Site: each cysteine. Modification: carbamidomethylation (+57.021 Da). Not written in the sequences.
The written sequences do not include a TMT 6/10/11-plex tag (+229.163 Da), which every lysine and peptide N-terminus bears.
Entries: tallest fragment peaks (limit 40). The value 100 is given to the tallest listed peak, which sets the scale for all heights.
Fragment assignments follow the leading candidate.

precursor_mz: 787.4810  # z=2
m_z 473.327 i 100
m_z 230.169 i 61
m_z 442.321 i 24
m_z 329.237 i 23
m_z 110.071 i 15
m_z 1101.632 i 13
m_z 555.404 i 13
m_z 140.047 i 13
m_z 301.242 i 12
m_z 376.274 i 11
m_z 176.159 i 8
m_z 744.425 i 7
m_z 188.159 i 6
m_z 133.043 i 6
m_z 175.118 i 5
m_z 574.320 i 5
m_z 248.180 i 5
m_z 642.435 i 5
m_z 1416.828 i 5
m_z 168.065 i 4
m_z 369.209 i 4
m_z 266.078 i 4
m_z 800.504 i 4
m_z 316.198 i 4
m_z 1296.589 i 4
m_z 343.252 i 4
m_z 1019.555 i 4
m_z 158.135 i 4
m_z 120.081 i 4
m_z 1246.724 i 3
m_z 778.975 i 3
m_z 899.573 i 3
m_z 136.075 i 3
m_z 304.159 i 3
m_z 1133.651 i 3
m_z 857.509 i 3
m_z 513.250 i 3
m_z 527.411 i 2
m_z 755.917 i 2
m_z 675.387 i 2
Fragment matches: 376.274 (y(1) +K), 473.327 (y(2) +P), 675.387 (y(4) +SD), 1019.555 (y(8)), 329.237 (b(1) +V), 442.321 (b(2) +L), 555.404 (b(3) +I), 642.435 (b(4) +S), 800.504 (b(6) +TG), 899.573 (b(7) +V), 1101.632 (b(9) +SD), 301.242 (a(1)), 527.411 (a(3)), 230.169 (whole tag)
Match: VLISTGVSDPK, probability 99%
PTMs: only the fixed ones | Formula: C65[13C]8H126N14[15N]2O21 | Matched intensity: 68% | Cleavages seen: 8 of 10 | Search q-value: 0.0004 | Protein: EGF-like domain-containing protein (NEMVEDRAFT_v1g32389, A7RGA9) | Position in protein: 250-260 | Organism: Nematostella vectensis | Precursor neutral mass: 1572.947 Da | Order not fixed by the main ion series: T5-G6, S8-D9

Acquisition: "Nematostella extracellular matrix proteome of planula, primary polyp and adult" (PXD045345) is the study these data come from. Organism: Nematostella vectensis. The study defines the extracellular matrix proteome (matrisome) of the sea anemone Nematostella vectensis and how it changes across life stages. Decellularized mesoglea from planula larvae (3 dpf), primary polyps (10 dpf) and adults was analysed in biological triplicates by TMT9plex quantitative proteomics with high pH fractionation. Sample conditions: material: decellularized mesoglea (extracellular matrix). Protease used: trypsin. Acquisition instrument: Q Exactive.